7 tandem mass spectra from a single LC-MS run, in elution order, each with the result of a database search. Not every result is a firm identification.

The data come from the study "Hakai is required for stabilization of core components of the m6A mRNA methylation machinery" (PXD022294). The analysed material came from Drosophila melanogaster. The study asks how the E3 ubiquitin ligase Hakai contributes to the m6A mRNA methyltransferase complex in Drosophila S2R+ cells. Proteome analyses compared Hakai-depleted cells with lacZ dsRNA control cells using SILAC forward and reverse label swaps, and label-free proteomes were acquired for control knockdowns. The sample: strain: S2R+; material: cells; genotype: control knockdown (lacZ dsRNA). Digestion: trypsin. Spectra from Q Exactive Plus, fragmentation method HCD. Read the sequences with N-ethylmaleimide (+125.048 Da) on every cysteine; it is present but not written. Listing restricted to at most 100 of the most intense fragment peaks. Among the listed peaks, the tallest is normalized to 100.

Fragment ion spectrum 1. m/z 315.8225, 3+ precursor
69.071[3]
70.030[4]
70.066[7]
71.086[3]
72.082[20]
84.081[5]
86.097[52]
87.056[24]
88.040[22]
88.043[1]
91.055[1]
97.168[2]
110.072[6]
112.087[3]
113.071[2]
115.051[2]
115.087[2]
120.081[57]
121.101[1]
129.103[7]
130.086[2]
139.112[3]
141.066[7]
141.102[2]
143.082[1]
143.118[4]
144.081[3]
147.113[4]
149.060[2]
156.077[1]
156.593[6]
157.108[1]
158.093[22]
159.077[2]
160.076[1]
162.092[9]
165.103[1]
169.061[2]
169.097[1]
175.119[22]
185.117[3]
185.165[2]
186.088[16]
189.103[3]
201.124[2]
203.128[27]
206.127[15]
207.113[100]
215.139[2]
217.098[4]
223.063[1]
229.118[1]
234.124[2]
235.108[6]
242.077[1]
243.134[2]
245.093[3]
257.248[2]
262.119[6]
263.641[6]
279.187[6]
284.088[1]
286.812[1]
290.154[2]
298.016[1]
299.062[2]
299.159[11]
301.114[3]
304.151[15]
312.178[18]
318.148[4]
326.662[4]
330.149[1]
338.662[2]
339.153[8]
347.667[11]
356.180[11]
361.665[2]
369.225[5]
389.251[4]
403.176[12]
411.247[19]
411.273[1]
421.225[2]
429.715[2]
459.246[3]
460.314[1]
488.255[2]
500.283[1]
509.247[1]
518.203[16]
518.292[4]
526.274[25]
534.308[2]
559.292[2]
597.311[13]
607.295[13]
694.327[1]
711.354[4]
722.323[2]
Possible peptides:
1. SFNADVHR (confidence 0.99)
Peak identities:
m/z 207.11: a2
m/z 120.08: imm(F)
m/z 526.27: y4
m/z 87.06: imm(N)
m/z 88.04: imm(D)
m/z 175.12: y1
m/z 158.09: y1-NH3
m/z 72.08: imm(V)
m/z 411.25: y3
m/z 312.18: y2
m/z 186.09: int NA
m/z 206.13: y3^2
m/z 597.31: y5
m/z 356.18: y6^2
m/z 347.67: y6-NH3^2
m/z 299.16: y5^2
m/z 235.11: b2
m/z 110.07: imm(H)
m/z 263.64: y4^2
m/z 262.12: int FN
m/z 156.59: y2^2
m/z 711.35: y6
m/z 217.10: b2-H2O
m/z 301.11: int NAD
m/z 112.09: imm(R-NH3)
m/z 429.72: y7^2
m/z 234.12: int FN-CO
m/z 290.15: y5-H2O^2
m/z 694.33: y6-NH3
m/z 509.25: y4-NH3
m/z 286.81: y7^3
m/z 157.11: y1-H2O

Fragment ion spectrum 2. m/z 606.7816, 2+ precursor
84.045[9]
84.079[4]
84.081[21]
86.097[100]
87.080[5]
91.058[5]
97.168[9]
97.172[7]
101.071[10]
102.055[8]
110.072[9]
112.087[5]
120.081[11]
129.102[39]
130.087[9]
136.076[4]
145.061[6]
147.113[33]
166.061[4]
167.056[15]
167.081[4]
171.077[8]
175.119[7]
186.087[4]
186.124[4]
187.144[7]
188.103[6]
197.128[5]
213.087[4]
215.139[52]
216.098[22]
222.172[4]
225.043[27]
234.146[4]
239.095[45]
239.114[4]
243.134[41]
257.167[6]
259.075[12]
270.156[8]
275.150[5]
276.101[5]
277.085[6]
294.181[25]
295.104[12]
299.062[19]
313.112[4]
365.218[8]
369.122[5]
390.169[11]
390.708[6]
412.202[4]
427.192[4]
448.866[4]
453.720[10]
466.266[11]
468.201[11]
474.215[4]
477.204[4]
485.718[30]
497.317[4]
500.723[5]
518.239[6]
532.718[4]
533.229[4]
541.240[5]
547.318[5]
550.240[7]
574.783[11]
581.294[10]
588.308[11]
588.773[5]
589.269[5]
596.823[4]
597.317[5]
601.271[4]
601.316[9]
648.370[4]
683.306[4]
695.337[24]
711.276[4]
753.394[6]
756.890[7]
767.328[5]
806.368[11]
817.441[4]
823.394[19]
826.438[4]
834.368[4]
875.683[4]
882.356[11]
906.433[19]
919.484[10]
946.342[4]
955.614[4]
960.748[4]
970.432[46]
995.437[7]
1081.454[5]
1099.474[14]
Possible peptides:
1. IEM[+15.9949]QNDTAFK (confidence 0.99)
Peak identities:
m/z 86.10: imm(L/I)
m/z 215.14: a2
m/z 970.43: y8
m/z 243.13: b2
m/z 129.10: y1-H2O
m/z 147.11: y1
m/z 485.72: y8^2
m/z 294.18: y2
m/z 695.34: y6
m/z 84.08: imm(K-NH3)
m/z 906.43: y8-CH4SO
m/z 823.39: y7
m/z 1099.47: y9
m/z 259.08: int EM[+15.9949]-H2O
m/z 574.78: precursor-CH4SO^2
m/z 120.08: imm(F)
m/z 466.27: y4
m/z 390.17: b3
m/z 806.37: y7-NH3
m/z 581.29: y5
m/z 101.07: imm(Q)
m/z 453.72: y8-CH4SO^2
m/z 130.09: y1-NH3
m/z 84.05: imm(E-H2O)
m/z 365.22: y3
m/z 102.06: imm(E)
m/z 550.24: y9^2
m/z 277.09: int EM[+15.9949]
m/z 518.24: y9-CH4SO^2
m/z 1081.45: y9-H2O
m/z 276.10: int M[+15.9949]Q
m/z 541.24: y9-H2O^2
m/z 412.20: y7^2
m/z 477.20: y8-NH3^2

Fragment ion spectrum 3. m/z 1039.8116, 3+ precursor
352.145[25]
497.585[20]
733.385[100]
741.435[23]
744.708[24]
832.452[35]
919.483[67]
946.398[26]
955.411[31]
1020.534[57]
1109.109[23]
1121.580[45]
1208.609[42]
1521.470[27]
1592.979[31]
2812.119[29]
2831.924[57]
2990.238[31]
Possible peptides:
1. VSNTASTTSHMTTTNSSNSSTTSVTTQQQK (confidence 0.60)
Peak identities:
m/z 733.39: y6
m/z 919.48: y8
m/z 1020.53: y9
m/z 1121.58: y10
m/z 1208.61: y11
m/z 832.45: y7
m/z 955.41: b19^2
m/z 946.40: b19-H2O^2

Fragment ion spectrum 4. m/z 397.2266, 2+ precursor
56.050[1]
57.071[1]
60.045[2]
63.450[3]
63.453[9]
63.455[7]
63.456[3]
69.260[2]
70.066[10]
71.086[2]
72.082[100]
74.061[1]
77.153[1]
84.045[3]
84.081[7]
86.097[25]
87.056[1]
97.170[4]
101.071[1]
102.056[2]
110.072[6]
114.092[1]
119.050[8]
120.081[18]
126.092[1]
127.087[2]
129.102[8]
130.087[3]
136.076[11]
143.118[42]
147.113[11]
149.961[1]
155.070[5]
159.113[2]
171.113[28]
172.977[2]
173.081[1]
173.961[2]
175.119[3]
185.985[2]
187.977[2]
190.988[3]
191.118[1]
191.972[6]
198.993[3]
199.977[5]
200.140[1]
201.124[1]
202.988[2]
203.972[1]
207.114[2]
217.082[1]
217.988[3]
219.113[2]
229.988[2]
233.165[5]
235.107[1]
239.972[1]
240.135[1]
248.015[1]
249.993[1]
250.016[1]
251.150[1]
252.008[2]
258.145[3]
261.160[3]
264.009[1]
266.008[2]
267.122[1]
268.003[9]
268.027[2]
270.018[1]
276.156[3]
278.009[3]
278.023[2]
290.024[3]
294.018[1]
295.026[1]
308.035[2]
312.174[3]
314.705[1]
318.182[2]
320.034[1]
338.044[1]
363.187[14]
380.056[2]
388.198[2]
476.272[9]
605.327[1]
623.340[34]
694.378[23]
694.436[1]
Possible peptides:
1. VAFLSEK (confidence 0.99)
Peak identities:
m/z 72.08: imm(V)
m/z 143.12: a2
m/z 623.34: y5
m/z 171.11: b2
m/z 86.10: imm(L/I)
m/z 694.38: y6
m/z 120.08: imm(F)
m/z 363.19: y3
m/z 147.11: y1
m/z 476.27: y4
m/z 129.10: y1-H2O
m/z 84.08: imm(K-NH3)
m/z 233.17: int FL-CO
m/z 312.17: y5^2
m/z 261.16: int FL
m/z 276.16: y2
m/z 84.05: imm(E-H2O)
m/z 258.15: y2-H2O
m/z 130.09: y1-NH3
m/z 60.05: imm(S)
m/z 219.11: int AF
m/z 102.06: imm(E)
m/z 318.18: b3
m/z 191.12: int AF-CO
m/z 201.12: int LS
m/z 605.33: y5-H2O
m/z 217.08: int SE

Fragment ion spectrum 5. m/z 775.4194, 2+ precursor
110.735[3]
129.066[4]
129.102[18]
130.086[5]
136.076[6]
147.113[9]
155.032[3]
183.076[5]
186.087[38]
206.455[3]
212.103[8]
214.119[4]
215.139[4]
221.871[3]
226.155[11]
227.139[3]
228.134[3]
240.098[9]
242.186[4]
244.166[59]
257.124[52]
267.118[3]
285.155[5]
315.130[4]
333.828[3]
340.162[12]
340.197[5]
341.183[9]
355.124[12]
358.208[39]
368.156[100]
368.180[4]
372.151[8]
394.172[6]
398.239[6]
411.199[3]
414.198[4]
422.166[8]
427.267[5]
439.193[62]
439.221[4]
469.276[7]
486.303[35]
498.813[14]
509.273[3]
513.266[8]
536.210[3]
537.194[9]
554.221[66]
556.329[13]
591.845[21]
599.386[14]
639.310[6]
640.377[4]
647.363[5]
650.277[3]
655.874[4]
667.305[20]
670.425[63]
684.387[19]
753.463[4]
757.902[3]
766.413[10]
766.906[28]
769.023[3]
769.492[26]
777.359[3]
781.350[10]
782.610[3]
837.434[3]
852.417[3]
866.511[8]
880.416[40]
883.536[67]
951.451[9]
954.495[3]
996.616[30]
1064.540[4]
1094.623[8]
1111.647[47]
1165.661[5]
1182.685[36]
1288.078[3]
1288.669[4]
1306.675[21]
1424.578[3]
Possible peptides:
1. [-17.0265]-QAGQADINVAIKNPK (confidence 0.99)
Peak identities:
m/z 368.16: b4
m/z 883.54: y8
m/z 554.22: b6
m/z 670.43: y6
m/z 439.19: b5
m/z 244.17: y2
m/z 257.12: int AGQ
m/z 1111.65: y10
m/z 880.42: b9
m/z 358.21: y3
m/z 186.09: int GQ
m/z 1182.69: y11
m/z 486.30: y4
m/z 996.62: y9
m/z 766.91: precursor-NH3^2
m/z 769.49: y7
m/z 591.85: y11^2
m/z 1306.68: b13
m/z 667.31: b7
m/z 684.39: y13^2
m/z 129.10: y1-H2O
m/z 599.39: y5
m/z 498.81: y9^2
m/z 556.33: y10^2
m/z 340.16: a4
m/z 226.16: y2-H2O
m/z 781.35: b8
m/z 766.41: precursor-H2O^2
m/z 147.11: y1
m/z 240.10: b3
m/z 951.45: b10
m/z 537.19: b6-NH3
m/z 341.18: y3-NH3
m/z 422.17: b5-NH3
m/z 212.10: a3
m/z 372.15: int GQAD
m/z 1094.62: y10-NH3
m/z 866.51: y8-NH3
m/z 469.28: y4-NH3
m/z 639.31: a7
m/z 398.24: int INVA
m/z 183.08: b2
m/z 285.16: int NVA
m/z 647.36: y12-NH3^2
m/z 1165.66: y11-NH3
m/z 427.27: int AIKN
m/z 340.20: y3-H2O
m/z 130.09: y1-NH3
m/z 315.13: int QAD
m/z 1288.67: b13-H2O
m/z 214.12: int NV
m/z 129.07: int AG
m/z 242.19: int IK
m/z 1064.54: b11
m/z 414.20: int ADIN
m/z 655.87: y12^2
m/z 536.21: b6-H2O
m/z 852.42: a9
m/z 411.20: a5
m/z 650.28: b7-NH3
m/z 227.14: y2-NH3
m/z 228.13: int IN

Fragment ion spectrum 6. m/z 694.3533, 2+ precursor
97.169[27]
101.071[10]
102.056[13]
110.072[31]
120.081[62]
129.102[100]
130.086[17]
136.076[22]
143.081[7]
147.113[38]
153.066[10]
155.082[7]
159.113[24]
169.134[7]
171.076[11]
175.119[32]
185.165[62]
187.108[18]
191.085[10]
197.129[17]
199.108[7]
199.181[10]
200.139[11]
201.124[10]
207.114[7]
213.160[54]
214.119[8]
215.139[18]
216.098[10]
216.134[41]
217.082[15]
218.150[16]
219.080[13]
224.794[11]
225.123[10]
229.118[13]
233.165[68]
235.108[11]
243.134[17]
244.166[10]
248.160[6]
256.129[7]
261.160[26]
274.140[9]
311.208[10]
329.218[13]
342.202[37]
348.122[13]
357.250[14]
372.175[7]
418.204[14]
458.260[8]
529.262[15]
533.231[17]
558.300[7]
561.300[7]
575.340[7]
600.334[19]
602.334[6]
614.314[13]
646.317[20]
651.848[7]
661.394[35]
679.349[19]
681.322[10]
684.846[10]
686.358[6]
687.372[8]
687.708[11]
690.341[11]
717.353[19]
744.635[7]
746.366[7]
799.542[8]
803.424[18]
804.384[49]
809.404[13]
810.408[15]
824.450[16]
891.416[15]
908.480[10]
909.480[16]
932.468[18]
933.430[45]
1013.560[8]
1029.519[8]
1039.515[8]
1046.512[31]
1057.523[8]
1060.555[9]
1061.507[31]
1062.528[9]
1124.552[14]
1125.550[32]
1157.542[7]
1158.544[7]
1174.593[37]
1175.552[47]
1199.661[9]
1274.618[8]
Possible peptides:
1. IVELESALDNER (confidence 0.90)
Peak identities:
m/z 185.17: a2
m/z 213.16: b2
m/z 804.38: y7
m/z 1175.55: y10
m/z 933.43: y8
m/z 342.20: b3
m/z 175.12: y1
m/z 1046.51: y9
m/z 646.32: y5
m/z 717.35: y6
m/z 533.23: y4
m/z 418.20: y3
m/z 102.06: imm(E)
m/z 1274.62: y11
m/z 1158.54: y10-H2O iso1
m/z 1157.54: y10-H2O
m/z 372.18: int ELE
Apparently also in the isolation window: IFSEVSM[+15.9949]SLVEK (2+, m/z 692.85): y1 147.11, b2 261.16, y5 575.34, y7 809.40, y8 908.48, y10 1124.55

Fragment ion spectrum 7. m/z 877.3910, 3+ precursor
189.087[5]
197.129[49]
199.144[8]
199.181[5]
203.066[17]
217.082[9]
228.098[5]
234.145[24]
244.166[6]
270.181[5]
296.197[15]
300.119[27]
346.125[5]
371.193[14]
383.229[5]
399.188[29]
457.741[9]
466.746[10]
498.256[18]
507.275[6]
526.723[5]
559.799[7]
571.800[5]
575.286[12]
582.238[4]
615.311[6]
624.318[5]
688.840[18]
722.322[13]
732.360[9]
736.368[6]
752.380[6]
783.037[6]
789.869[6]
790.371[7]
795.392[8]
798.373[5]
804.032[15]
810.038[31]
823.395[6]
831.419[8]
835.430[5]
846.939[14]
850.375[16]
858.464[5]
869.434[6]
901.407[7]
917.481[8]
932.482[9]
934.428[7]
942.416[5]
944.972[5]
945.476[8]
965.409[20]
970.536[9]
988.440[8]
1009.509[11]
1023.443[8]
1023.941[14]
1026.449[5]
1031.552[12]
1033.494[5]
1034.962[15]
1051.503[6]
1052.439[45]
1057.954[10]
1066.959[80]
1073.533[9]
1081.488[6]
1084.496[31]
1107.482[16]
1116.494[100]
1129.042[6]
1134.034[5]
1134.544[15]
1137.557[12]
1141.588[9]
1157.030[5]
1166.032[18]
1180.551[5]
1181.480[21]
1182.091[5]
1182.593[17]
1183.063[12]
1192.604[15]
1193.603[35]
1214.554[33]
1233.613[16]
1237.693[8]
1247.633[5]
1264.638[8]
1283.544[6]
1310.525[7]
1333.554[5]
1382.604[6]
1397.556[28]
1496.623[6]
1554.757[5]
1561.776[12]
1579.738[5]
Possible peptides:
1. SDPVVSYRETVSEESDQM[+15.9949]CLSK (confidence 0.99)
Peak identities:
m/z 1116.49: y18^2
m/z 1066.96: y17^2
m/z 197.13: int PV
m/z 1052.44: y8
m/z 1214.55: y20^2
m/z 1084.50: y18-CH4SO^2
m/z 810.04: y20^3
m/z 399.19: b4
m/z 1397.56: y11
m/z 300.12: b3
m/z 234.15: y2
m/z 1181.48: y9
m/z 965.41: y7
m/z 498.26: b5
m/z 1166.03: y19^2
m/z 203.07: b2
m/z 850.38: y6
m/z 1107.48: y18-H2O^2
m/z 1233.61: b11
m/z 1034.96: y17-CH4SO^2
m/z 1134.54: b10
m/z 296.20: int PVV
m/z 371.19: a4
m/z 1023.94: y16^2 iso1
m/z 722.32: y5
m/z 575.29: y4
m/z 1057.95: y17-H2O^2
m/z 217.08: int SE
m/z 1023.44: y16^2
m/z 988.44: y8-CH4SO
m/z 199.14: int VV
m/z 901.41: y7-CH4SO
m/z 790.37: b14^2 iso1
m/z 1310.53: y10
m/z 789.87: b14^2
m/z 1496.62: y12
m/z 383.23: int PVVS
m/z 526.72: y8^2
m/z 1134.03: y19-CH4SO^2
m/z 189.09: int SE-CO
m/z 1157.03: y19-H2O^2
m/z 1333.55: y11-CH4SO
m/z 1033.49: b9
m/z 346.13: int SEE
m/z 582.24: y9-H2O^2